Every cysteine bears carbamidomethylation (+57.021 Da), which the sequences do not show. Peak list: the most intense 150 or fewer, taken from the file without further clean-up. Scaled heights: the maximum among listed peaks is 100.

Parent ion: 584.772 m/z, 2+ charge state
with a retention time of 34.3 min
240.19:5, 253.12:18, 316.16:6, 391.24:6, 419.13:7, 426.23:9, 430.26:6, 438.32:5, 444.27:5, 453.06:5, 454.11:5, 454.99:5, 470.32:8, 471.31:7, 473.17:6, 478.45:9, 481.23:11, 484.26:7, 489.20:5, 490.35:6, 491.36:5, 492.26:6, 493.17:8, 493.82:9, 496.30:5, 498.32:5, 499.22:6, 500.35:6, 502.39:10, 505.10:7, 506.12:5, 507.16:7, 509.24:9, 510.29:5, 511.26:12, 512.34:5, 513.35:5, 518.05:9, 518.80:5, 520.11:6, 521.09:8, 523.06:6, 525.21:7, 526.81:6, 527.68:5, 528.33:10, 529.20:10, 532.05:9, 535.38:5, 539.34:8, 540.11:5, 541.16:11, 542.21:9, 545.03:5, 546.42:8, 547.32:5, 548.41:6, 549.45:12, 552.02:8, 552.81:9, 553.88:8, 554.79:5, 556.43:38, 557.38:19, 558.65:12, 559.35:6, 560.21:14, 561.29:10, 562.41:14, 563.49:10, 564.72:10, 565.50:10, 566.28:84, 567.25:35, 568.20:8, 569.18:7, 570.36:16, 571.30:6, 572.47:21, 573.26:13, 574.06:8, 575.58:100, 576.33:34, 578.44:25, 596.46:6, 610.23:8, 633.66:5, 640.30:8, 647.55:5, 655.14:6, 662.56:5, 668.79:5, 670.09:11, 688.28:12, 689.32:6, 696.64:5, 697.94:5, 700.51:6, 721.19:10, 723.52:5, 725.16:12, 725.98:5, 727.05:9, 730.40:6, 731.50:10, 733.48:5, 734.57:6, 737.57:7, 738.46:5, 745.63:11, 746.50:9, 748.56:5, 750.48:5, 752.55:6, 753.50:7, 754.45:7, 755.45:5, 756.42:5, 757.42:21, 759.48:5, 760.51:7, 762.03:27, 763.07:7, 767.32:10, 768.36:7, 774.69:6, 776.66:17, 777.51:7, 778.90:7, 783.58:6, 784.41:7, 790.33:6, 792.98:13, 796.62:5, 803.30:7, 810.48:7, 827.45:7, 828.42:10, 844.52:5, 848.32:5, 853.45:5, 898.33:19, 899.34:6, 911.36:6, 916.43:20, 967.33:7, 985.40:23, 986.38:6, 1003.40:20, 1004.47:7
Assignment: EKSVDEDLSF - very high, 99%
PTMs: none | Monoisotopic mass: 1167.5295 Da | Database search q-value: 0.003 | Precursor neutral mass: 1167.529 Da | Peptide ends: one end was not made by the enzyme | Residues the ladder does not order: E1-K2, S3-V4
Fragment ions:
253.12 → y2
481.23 → y4
610.23 → y5
725.16 → y6
911.36 → y8
444.27 → b4
688.28 → b6
803.30 → b7
916.43 → b8
1003.40 → b9
240.19 → b2-H2O
426.23 → b4-H2O
541.16 → b5-H2O
898.33 → b8-H2O
985.40 → b9-H2O
575.58 → parent-H2O 2+
689.32 → b6 isotope
725.98 → y6 isotope
1004.47 → b9 isotope

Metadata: Experimental condition: run type: standard; material: synthetic tryptic peptide pool. Spectra were recorded on Orbitrap Fusion ETD using CID fragmentation. Fragments were measured at unit resolution, so match them within 0.5 m/z. Origin: chemical peptide synthesis.